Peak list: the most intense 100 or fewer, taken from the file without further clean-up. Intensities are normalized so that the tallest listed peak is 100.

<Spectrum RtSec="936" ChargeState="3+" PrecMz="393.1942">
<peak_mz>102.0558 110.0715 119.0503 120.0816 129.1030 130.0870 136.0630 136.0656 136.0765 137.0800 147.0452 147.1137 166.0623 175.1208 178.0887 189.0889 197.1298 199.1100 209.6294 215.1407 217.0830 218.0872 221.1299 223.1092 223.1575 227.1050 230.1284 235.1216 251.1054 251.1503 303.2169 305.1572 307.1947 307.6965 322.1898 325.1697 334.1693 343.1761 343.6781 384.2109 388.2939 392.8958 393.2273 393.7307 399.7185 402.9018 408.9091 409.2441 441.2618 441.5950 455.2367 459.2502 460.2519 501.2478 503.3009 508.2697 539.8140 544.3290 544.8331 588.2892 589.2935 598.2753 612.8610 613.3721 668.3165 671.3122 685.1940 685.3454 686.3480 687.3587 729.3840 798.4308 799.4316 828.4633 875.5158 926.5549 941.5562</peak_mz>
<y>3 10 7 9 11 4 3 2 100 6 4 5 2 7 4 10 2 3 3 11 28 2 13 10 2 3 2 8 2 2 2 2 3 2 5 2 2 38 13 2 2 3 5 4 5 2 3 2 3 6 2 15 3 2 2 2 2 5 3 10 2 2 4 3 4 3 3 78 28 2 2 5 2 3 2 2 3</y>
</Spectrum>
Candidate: YSEIPEHFR [almost certain, 99%]
PTMs: none
Calculated monoisotopic mass: 1176.5564 Da
Explained intensity: 71%
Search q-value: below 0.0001
Source protein: Glycogen synthase (glgA, A0A8S0X0U8)
Location: 44-52
Measured neutral mass: 1176.561 Da
Stretches of unproven order: Y1-S2
Explained peaks: immonium E at 102.0558; immonium H at 110.0715; immonium F at 120.0816; immonium Y at 136.0765; immonium Y iso1 at 137.0800; y1 at 175.1208; int(SE-CO) at 189.0889; int(PE-CO) at 199.1100; int(SE) at 217.0830; int(SE) iso1 at 218.0872; a2 at 223.1092; int(PE) at 227.1050; y3 2+ at 230.1284; b2 at 251.1054; y2 at 322.1898; y5-H2O 2+ at 334.1693; y5 2+ at 343.1761; y5 2+ iso1 at 343.6781; y6 2+ at 399.7185; y7-H2O 2+ at 455.2367; y3 at 459.2502; y3 iso1 at 460.2519; y4 at 588.2892; p 2+ at 589.2935; y5-NH3 at 668.3165; y5 at 685.3454; y5 iso1 at 686.3480; y6 at 798.4308; y6 iso1 at 799.4316

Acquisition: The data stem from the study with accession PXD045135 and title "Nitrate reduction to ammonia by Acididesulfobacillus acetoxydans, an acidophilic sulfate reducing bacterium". Source species: Acididesulfobacillus acetoxydans. Peptides were produced with trypsin as the protease. Data were collected with HCD fragmentation on Orbitrap Exploris 480.